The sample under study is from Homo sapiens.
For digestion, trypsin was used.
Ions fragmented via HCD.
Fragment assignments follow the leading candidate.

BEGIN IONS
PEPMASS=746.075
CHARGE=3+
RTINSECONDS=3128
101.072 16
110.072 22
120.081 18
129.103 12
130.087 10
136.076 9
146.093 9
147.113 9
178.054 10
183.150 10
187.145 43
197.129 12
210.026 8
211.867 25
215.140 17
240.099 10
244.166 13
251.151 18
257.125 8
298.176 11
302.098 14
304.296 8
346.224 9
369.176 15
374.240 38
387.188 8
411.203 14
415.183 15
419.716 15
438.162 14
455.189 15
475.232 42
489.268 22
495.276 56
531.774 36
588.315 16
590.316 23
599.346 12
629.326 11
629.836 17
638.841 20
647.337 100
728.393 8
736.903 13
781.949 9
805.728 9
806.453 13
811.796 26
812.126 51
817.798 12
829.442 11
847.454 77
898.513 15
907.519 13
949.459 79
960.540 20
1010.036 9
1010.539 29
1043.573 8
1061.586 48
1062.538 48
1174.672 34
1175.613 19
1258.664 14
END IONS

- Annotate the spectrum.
  147.113 y1+, 374.240 y4+, 489.268 y5+, 590.316 y6+, 647.337 y7+, 847.454 y9+, 960.540 y10+, 1061.586 y11+, 1174.672 y12+, 251.151 b2+, 495.276 b4+, 411.203 b7++, 949.459 b8+, 475.232 b8++, 1062.538 b9+, 531.774 b9++, 588.315 b10++, 638.841 b11++, 129.103 y1-H2O+, 130.087 y1-NH3+, 629.326 y7-H2O+, 728.393 y8-H2O+, 829.442 y9-H2O+, 1043.573 y11-H2O+, 346.224 b3-H2O+, 1258.664 b11-H2O+, 629.836 b11-H2O++, 736.903 b13-H2O++, 187.145 internal IT-CO, 197.129 internal IT-H2O, 215.140 internal IT, 455.189 internal PDNQ, 101.072 Q immonium, 110.072 H immonium

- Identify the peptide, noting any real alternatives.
  HLLMPDNQIITLTVGTN(+0.98)GGLK
Certainty: 99%
Runners-up: -

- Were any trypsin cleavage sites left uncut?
  No site was missed.

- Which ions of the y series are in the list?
  y1, y4, y5, y6, y7, y9, y10, y11 and y12.

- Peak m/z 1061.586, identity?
  m/z 1061.586 corresponds to y11+, i.e. the last 11 residues (TLTVGTNGGLK), charge 1+.